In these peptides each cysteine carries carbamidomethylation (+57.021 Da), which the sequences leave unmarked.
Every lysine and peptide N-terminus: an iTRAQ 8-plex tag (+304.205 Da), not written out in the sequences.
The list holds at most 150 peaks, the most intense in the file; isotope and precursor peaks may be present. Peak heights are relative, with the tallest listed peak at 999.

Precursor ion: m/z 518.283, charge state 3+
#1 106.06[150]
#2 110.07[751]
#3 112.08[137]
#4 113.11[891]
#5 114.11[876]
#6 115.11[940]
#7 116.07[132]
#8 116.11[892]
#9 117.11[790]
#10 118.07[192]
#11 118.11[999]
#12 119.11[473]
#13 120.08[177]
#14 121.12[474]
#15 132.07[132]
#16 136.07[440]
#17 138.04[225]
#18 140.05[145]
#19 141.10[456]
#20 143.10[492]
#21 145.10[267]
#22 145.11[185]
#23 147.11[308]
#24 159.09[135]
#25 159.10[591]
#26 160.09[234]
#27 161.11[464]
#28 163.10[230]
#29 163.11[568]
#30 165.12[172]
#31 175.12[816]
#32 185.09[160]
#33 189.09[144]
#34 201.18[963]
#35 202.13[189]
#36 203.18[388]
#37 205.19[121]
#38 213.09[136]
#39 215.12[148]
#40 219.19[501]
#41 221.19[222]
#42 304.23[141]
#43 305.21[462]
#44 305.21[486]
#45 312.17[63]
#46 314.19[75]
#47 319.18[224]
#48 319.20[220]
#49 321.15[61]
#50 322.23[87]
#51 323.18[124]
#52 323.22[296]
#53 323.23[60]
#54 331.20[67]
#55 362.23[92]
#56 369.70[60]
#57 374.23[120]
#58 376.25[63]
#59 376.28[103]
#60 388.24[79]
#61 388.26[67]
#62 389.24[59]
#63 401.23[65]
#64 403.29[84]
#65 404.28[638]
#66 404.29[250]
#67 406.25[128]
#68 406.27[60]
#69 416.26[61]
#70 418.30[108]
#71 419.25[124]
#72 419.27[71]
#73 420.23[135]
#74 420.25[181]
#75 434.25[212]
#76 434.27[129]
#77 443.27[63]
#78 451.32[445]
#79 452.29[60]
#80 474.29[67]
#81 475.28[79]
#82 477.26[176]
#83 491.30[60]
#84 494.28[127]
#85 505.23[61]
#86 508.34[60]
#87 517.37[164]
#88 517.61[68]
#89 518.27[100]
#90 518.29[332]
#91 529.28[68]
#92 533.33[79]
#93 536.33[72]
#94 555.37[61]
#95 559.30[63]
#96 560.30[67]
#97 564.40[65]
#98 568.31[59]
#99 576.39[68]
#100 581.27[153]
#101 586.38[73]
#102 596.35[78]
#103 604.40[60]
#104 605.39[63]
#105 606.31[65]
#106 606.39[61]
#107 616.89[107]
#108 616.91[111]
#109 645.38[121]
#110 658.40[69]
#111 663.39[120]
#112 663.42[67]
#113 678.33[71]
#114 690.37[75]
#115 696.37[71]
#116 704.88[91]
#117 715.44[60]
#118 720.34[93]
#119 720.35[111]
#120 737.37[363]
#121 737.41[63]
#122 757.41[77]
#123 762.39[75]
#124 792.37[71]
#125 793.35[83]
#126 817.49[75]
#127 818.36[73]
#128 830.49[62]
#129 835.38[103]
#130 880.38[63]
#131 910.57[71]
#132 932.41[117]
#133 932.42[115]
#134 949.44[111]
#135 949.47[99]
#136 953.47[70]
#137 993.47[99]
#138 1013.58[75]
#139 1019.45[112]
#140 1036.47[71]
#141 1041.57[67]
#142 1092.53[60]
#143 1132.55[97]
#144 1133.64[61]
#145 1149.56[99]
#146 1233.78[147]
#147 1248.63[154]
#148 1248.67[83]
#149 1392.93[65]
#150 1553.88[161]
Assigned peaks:
118.11	reporter
115.11	reporter
116.11	reporter
113.11	reporter
114.11	reporter
175.12	y1
117.11	reporter
404.28	b1
305.21	cleaved tag
121.12	reporter
119.11	reporter
136.07	imm. Y
737.37	y5
477.26	y3-NH3
494.28	y3
932.42	y7-NH3
1019.45	y8-NH3
949.44	y7
376.28	a1
835.38	y6-NH3
1149.56	y9
1132.55	y9-NH3
720.34	y5-NH3
314.19	y2-NH3
586.38	b3-H2O
1036.47	y8
576.39	a3
606.31	y4-NH3
604.40	b3
Suggested sequence: VLSPDNEYRR [99%]
Chemical formula: C60[13C]7H109N20[15N]O21 | Explained intensity: 36% | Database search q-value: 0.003 | Neutral mass: 1551.827 Da | Order taken from the database: P4-D5, N6-E7, Y8-R9

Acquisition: The sample was sourced from Arachis hypogaea. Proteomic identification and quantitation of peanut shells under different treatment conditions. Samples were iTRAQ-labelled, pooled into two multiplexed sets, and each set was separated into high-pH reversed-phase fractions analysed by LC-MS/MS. Conditions of this sample: run type: fraction series; material: shell; extract: high-pH reversed-phase peptide fraction; itraq channels: mixed treatment conditions. Proteolytic enzyme: trypsin. Spectra from TripleTOF 5600.